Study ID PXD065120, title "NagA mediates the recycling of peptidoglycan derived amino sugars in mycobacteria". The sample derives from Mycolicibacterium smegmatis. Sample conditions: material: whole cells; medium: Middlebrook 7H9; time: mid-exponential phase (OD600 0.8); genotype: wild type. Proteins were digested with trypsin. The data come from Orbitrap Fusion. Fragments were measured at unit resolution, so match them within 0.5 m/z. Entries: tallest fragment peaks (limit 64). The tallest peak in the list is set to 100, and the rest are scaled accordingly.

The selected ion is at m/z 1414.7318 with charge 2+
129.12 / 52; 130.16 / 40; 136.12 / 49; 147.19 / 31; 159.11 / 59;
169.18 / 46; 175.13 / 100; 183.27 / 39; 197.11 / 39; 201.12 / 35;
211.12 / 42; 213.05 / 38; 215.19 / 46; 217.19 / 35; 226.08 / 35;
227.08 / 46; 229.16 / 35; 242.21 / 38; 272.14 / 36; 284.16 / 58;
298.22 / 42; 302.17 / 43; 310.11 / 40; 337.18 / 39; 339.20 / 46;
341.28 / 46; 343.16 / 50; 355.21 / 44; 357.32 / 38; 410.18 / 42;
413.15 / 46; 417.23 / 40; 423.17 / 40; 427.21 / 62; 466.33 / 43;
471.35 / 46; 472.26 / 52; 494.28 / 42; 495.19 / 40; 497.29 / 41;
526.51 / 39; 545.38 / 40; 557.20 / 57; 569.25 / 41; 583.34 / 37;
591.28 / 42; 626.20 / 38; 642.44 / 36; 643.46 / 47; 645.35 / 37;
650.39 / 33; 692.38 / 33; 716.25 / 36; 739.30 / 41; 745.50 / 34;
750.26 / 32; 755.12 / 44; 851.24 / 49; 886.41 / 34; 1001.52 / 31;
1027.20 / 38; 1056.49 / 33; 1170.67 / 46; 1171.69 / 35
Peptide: TFGGLDSIPLVLDTNDPDEIVETLVR (low)
Matched peaks: y1 175.13 | b6 591.28 | y6 716.25 | b10 1001.52 | y10 1170.67 | y10 13C 1171.69